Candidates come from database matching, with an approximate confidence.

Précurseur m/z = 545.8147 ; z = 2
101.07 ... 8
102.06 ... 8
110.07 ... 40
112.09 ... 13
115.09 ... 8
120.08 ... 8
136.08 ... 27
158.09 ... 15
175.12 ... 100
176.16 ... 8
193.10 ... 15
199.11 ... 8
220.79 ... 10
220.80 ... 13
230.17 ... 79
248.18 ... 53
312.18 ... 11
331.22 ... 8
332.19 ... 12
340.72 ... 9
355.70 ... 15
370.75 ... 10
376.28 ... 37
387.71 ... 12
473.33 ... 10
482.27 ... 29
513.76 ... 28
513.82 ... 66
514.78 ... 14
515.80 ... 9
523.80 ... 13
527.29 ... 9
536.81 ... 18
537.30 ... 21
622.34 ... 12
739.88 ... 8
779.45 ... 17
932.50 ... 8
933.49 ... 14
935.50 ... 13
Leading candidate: [TMT6plex]-TTFISHR - 0.85
Molecular formula: C46[13C]4H80N13[15N]O13
Calculated mass: 1089.6134 Da
Mass error: +1.3 ppm
Explained intensity: 40%
Bond coverage: 3 of 6
Protein: Glycerophosphoryl diester phosphodiesterase (DQK91_15225, A0A6P1ZHH1)
Taxon: Oceanidesulfovibrio marinus
Precursor neutral mass: 1089.615 Da
Order not fixed by the main ion series: T2-S5
Peak assignments: 175.12: y(1) | 230.17: whole tag | 110.07: H immonium | 537.30: precursor-NH3²⁺ | 536.81: precursor-H2O²⁺ | 779.45: b(5) | 158.09: y(1)-NH3 | 112.09: R-NH3 immonium | 312.18: y(2) | 331.22: b(1) | 120.08: F immonium

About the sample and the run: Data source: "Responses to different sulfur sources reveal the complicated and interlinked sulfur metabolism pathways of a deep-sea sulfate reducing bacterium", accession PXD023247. Sampled organism(s): Oceanidesulfovibrio marinus. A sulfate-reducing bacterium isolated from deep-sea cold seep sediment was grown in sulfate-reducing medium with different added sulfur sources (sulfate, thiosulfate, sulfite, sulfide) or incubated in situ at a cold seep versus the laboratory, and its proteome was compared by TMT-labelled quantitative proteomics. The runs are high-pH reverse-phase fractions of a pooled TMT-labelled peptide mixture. Sample details: run type: fraction series; strain: CS1; material: cells. The peptides come from proteins digested with trypsin. Spectra from Q Exactive Plus, fragmentation method HCD.